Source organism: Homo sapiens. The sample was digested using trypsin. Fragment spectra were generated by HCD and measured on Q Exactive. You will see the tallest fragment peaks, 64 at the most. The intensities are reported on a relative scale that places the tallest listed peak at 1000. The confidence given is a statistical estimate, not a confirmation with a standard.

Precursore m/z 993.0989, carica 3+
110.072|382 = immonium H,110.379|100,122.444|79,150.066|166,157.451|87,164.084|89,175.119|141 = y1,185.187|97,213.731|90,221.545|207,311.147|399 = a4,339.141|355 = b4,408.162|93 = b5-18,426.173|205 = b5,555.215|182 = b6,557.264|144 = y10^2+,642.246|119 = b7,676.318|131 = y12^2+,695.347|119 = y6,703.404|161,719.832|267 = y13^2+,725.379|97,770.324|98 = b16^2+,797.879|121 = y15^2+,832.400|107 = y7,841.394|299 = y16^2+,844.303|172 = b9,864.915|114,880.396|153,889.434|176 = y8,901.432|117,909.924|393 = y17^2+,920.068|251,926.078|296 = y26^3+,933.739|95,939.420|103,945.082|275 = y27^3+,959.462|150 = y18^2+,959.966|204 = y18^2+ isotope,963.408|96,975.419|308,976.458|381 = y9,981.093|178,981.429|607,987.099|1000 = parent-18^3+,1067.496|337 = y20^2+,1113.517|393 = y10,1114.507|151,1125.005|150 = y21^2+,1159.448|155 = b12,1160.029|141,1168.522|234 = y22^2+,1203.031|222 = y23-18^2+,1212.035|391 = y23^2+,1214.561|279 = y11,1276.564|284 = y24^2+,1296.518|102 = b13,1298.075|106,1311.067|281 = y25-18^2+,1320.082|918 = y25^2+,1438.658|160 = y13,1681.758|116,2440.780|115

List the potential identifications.
1) GSGHSESSDSEVHSGVSHTHSGHTYGQAR	0.99